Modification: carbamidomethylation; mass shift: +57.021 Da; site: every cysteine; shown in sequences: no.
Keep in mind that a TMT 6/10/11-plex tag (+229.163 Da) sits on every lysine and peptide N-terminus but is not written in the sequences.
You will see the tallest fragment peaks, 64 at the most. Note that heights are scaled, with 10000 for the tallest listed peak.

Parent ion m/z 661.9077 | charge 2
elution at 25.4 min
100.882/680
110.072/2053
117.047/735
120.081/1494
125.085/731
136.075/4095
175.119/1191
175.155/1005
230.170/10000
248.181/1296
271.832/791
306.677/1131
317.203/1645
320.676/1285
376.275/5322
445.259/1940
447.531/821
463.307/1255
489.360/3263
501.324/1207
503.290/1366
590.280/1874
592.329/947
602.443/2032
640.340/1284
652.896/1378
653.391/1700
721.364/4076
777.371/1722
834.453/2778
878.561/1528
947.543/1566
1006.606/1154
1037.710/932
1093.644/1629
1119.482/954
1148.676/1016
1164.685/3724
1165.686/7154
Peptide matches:
1) SQFEILK: 50%
2) SQFELLK: 50%
The sequence fits with Ile and with Leu.
Measured neutral mass: 1321.801 Da
Fragment assignments, taking the likeliest candidate:
immonium F	120.081
tag ion	230.170
b1	317.203
y1	376.275
b2	445.259
y2	489.360
internal-FEIL	503.290
b3	592.329
y3	602.443
precursor-H2O++	652.896
precursor-NH3++	653.391
b4	721.364
b5	834.453
y5	878.561
b6	947.543
y6	1006.606

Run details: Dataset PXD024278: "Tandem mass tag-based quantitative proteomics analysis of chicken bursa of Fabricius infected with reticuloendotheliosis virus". Taxon: Gallus gallus. Bursa ground in liquid nitrogen, TCA/acetone precipitation, SDS lysis, trypsin digestion, TMT labelling and pooling, high-pH reversed-phase fractionation into 6 fractions; nanoLC (EASY-nLC 1000) Q Exactive Plus DDA. The sample: strain: specific-pathogen-free chicken; material: bursa of Fabricius; fraction: 5. enzyme=trypsin. Peptides were fragmented with HCD and the spectra were recorded on Q Exactive Plus.